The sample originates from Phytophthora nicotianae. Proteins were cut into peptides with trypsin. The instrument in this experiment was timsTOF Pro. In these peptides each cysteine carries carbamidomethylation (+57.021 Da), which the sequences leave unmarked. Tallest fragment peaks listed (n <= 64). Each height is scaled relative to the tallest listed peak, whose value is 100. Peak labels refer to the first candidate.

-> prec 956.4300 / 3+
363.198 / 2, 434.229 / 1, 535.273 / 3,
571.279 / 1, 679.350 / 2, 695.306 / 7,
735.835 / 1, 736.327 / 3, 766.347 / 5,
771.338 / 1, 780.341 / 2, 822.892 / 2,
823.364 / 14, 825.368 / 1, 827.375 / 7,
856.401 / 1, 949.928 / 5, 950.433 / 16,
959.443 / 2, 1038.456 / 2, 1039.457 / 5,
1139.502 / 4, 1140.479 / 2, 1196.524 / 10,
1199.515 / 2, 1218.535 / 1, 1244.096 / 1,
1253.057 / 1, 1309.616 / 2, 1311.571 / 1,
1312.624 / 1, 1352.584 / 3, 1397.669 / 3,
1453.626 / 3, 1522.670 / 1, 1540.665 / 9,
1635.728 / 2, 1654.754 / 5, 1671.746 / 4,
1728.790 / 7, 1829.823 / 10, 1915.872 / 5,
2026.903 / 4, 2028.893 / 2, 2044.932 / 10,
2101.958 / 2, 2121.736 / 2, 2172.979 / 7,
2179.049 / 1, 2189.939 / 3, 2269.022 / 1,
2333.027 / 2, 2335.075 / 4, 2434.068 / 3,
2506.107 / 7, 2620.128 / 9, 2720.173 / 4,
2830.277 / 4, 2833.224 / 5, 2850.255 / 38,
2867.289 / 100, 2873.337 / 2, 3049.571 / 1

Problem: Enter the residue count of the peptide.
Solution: The peptide is 28 residues long.

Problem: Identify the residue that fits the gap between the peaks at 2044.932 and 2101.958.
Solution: The interval measures 57.026 and matches glycine (G), residue mass 57.021.

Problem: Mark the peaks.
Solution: 434.229 -> y4, 535.273 -> y5, 695.306 -> y6, 736.327 -> b14^2+, 766.347 -> y7, 771.338 -> b15-17^2+, 823.364 -> y8, 827.375 -> b16-18^2+, 949.928 -> b19-18^2+, 950.433 -> prec-18^3+, 1038.456 -> y10, 1039.457 -> b10, 1139.502 -> y11, 1196.524 -> y12, 1253.057 -> b25^2+, 1309.616 -> y13, 1352.584 -> b13-18, 1453.626 -> b14-18, 1540.665 -> b15-18, 1654.754 -> b16-17, 1671.746 -> b16, 1728.790 -> b17, 1829.823 -> b18, 2026.903 -> b20-18, 2044.932 -> b20, 2101.958 -> b21, 2172.979 -> b22, 2189.939 -> y22, 2333.027 -> b23, 2434.068 -> b24, 2620.128 -> b26, 2867.289 -> prec

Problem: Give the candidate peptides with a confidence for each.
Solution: KYTDGICGSGETTTSLGTSQGACTADTK (prob. 99%)

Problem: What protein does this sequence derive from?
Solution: Uncharacterized protein (AM587_10004340, A0A0W8CW84), residues 644 to 671 (not unique: other genes encoding it, 2).

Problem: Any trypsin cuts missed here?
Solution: Yes: after K1 (1 in all).

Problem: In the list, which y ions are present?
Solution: y4, y5, y6, y7, y8, y10, y11, y12, y13 and y22.